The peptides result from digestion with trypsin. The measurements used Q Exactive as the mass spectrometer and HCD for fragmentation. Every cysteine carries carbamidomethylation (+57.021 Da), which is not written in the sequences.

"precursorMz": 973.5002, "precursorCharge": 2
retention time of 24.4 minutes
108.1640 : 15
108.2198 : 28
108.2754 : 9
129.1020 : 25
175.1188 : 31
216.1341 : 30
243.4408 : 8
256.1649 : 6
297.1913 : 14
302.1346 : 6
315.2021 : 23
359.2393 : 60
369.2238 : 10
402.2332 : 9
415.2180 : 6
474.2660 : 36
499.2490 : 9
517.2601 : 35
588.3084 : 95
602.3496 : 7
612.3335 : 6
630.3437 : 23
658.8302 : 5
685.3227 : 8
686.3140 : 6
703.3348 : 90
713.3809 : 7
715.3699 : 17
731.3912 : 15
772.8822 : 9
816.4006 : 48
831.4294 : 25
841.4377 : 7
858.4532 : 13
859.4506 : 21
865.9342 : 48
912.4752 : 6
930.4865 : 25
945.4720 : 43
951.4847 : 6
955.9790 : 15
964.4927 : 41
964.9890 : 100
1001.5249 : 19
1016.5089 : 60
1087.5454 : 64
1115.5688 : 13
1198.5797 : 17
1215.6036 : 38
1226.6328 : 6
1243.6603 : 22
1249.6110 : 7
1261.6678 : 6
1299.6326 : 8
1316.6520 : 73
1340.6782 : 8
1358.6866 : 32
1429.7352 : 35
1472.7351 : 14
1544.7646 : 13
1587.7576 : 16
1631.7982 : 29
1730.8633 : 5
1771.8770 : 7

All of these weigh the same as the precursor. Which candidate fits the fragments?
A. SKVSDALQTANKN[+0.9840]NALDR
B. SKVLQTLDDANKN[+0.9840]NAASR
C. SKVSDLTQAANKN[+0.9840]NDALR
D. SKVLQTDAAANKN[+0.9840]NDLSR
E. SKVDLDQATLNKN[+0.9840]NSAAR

Choice C, SKVSDLTQAANKN[+0.9840]NDALR. Matched b and y ions stand at 26 for A, 8 for B, 35 for C, 8 for D and 8 for E.

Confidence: 85%
Other candidates: SKVSDLTQAANKNN[+0.9840]DALR (confidence 15%)
Peak assignments (best match): 175.1188 (y1) | 216.1341 (b2) | 297.1913 (b3-H2O) | 302.1346 (int. VSD) | 315.2021 (b3) | 359.2393 (y3) | 402.2332 (b4) | 415.2180 (int. VSDL) | 474.2660 (y4) | 499.2490 (b5-H2O) | 517.2601 (b5) | 588.3084 (y5) | 602.3496 (a6) | 612.3335 (b6-H2O) | 630.3437 (b6) | 658.8302 (y12(2+)) | 685.3227 (y6-H2O) | 686.3140 (y6-NH3) | 703.3348 (y6) | 713.3809 (b7-H2O) | 715.3699 (y13(2+)) | 731.3912 (b7) | 772.8822 (y14(2+)) | 816.4006 (y15(2+)) | 831.4294 (y7) | 841.4377 (b8-H2O) | 859.4506 (b8) | 865.9342 (y16(2+)) | 912.4752 (b9-H2O) | 930.4865 (b9) | 945.4720 (y8) | 964.4927 (precursor-H2O(2+)) | 964.9890 (precursor-NH3(2+)) | 1001.5249 (b10) | 1016.5089 (y9) | 1087.5454 (y10) | 1115.5688 (b11) | 1198.5797 (y11-NH3) | 1215.6036 (y11) | 1226.6328 (b12-NH3) | 1243.6603 (b12) | 1299.6326 (y12-NH3) | 1316.6520 (y12) | 1340.6782 (b13-H2O) | 1358.6866 (b13) | 1429.7352 (y13) | 1472.7351 (b14) | 1544.7646 (y14) | 1587.7576 (b15) | 1631.7982 (y15) | 1730.8633 (y16) | 1771.8770 (b17)